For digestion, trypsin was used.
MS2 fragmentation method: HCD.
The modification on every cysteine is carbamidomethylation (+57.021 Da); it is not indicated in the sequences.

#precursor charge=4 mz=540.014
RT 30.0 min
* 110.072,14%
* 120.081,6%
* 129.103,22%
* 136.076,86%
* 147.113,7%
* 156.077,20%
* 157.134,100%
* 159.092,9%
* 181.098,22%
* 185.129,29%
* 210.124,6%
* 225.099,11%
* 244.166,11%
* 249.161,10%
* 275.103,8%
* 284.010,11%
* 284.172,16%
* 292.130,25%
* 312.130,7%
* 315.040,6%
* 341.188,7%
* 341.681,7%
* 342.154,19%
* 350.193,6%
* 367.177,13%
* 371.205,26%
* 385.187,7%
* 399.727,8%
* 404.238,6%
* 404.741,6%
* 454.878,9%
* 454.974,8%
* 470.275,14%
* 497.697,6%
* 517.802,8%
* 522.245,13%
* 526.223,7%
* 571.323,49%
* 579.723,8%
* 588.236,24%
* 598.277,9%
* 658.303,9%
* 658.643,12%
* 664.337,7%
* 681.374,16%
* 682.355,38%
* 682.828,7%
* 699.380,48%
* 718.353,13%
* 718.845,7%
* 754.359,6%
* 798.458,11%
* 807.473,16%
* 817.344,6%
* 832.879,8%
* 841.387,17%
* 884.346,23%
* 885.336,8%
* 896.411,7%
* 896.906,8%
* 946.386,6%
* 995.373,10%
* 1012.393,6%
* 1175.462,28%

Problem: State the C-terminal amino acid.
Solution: The residue is lysine (K).

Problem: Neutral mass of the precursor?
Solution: The calculation (m/z − 1.00728) × 4 returns 2156.027 Da.

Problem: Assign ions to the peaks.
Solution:
  147.11 y_1
  284.17 y_2
  371.21 y_3
  470.28 y_4
  571.32 y_5
  699.38 y_6
  350.19 y_6++
  798.46 y_7
  399.73 y_7++
  754.36 y_13++
  841.39 y_15++
  658.30 y_17+++
  185.13 b_2
  129.10 y_1-H2O
  681.37 y_6-H2O
  682.36 y_6-NH3
  341.19 y_6-H2O++
  341.68 y_6-NH3++
  832.88 y_15-NH3++
  896.41 y_16-H2O++
  896.91 y_16-NH3++
  385.19 b_7-H2O++
  157.13 a_2
  225.10 internal SH
  292.13 internal YQ
  312.13 internal SSH
  110.07 Imm-H
  136.08 Imm-Y
  658.64 y_17+++ 13C

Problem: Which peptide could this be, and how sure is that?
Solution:
#1 ALYQSSHVDENDVQTVSHK	0.99

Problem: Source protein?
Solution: Trinucleotide repeat-containing gene 18 protein (TNRC18, O15417), residues 2902 to 2920.

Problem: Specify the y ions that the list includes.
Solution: y1, y2, y3, y4, y5, y6, y7, y13, y15 and y17.

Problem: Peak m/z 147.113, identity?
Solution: The peak at m/z 147.113 is assigned to y_1, which represents the last residue (K), charge 1+.

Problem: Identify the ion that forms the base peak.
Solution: Identity of m/z 157.134: a_2 - the first 2 residues (AL), charge 1+, minus CO.